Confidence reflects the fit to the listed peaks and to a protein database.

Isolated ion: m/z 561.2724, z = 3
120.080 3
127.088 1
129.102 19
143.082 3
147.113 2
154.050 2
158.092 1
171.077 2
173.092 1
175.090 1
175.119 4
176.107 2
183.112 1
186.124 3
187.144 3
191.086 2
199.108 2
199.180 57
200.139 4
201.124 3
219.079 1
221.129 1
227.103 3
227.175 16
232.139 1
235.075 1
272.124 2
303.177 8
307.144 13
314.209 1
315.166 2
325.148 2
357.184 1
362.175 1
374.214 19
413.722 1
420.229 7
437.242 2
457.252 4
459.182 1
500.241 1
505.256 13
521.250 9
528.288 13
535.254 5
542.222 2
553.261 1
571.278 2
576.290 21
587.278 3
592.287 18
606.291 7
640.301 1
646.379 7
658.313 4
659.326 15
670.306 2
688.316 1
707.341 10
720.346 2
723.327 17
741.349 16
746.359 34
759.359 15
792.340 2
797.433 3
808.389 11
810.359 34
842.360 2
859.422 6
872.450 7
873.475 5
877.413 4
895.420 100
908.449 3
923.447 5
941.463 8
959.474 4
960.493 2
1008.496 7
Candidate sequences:
#1 AKDGAGSATLSMAM(+15.99)AGAR (70%)
#2 AKDGAGSATLSM(+15.99)AMAGAR (25%)
The fragments leave the site open.
From protein: Malate dehydrogenase (SMACR_08400, A0A8S8ZBS2); Location: 232-249; Organism: Sordaria macrospora
Identified fragments, assuming the first: y1-17 at 158.092, y1 at 175.119, b2-17 at 183.112, b2 at 200.139, y3 at 303.177, b3 at 315.166, y4-17 at 357.184, y4 at 374.214, y5-64 at 457.252, b6 at 500.241, y5 at 521.250, y6-64 at 528.288, b7 at 587.278, y6 at 592.287, b8-18 at 640.301, b8 at 658.313, y7-64 at 659.326, y7 at 723.327, b9-18 at 741.349, y8-64 at 746.359, b9 at 759.359, y8 at 810.359, b10 at 872.450, y9 at 923.447, b11-18 at 941.463, b11 at 959.474, y10-64 at 960.493
Probably mixed in: LISTTADLC(+57.02)K/2 at m/z 561.30, with y1 at 147.113, b2 at 227.175, y2 at 307.144, b3 at 314.209, y3 at 420.229, y4 at 535.254, y5 at 606.291, y6 at 707.341, y7 at 808.389, y8 at 895.420, y9 at 1008.496

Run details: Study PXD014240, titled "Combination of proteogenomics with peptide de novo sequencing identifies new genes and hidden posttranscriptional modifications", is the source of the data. Organism(s): Sordaria macrospora. Conditions of this sample: strain: R19027 (wild type); genotype: wild type; genome: PRJNA391581; material: mycelium; time: 7 days; medium: BMM liquid medium; method: trypsin digestion, pH 8. The protease here was trypsin.